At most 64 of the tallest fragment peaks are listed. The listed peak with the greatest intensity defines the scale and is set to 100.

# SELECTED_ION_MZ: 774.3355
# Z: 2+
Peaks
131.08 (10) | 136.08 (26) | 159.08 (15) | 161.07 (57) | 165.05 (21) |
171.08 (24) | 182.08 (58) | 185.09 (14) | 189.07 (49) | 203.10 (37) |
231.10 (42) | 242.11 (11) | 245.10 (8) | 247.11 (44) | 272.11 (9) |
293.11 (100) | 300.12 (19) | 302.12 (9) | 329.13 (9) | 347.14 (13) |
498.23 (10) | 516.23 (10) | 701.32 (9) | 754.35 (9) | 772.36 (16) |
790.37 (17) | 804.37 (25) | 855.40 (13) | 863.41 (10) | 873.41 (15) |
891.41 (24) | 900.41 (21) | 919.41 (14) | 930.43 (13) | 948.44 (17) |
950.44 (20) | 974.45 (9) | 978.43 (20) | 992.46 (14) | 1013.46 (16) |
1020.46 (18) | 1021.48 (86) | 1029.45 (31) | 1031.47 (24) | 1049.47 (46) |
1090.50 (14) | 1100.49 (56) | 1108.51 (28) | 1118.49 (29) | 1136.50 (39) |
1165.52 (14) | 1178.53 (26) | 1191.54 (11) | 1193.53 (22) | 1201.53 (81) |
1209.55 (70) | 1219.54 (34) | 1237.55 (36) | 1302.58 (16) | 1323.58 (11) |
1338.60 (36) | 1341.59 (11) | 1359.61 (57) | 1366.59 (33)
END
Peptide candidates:
* GMGTTAERSSASTEY (99%)
Modifications: none
Calculated mass: 1546.6570 Da
Error: -0.3 ppm
Share of listed intensity explained: 71%
Protein's organism: Caenorhabditis elegans
Observed mass: 1546.656 Da
What each peak is: 182.08 (y1); 900.41 (y8); 1029.45 (y9); 1100.49 (y10); 1201.53 (y11); 1302.58 (y12); 1359.61 (y13); 189.07 (b2); 347.14 (b4); 804.37 (b8); 978.43 (b10); 1049.47 (b11); 1136.50 (b12); 1237.55 (b13); 1366.59 (b14); 293.11 (y2-H2O); 1341.59 (y13-H2O); 329.13 (b4-H2O); 516.23 (b11-H2O 2+); 1118.49 (b12-H2O); 1219.54 (b13-H2O); 161.07 (a2); 950.44 (a10); 1021.48 (a11); 1108.51 (a12); 1209.55 (a13); 1338.60 (a14); 131.08 (GT-CO internal); 159.08 (GT internal); 185.09 (TT-H2O internal); 203.10 (TT internal); 231.10 (TE internal); 136.08 (imm Y)

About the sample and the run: Sample: Caenorhabditis elegans. Sample details: strain: syp-4::ha(ie29); gfp::cosa-1(meIs8); genotype: HA-tagged SYP-4, GFP-tagged COSA-1; material: meiotic nuclei from germline; time: young adult (48 hours after L1); medium: peptone-enriched nematode growth medium with E. coli OP50; treatment: bait: anti-HA antibody (SYP-4::HA); extract: anti-HA immunoprecipitation, in-gel digestion. Cleavage enzyme: chymotrypsin.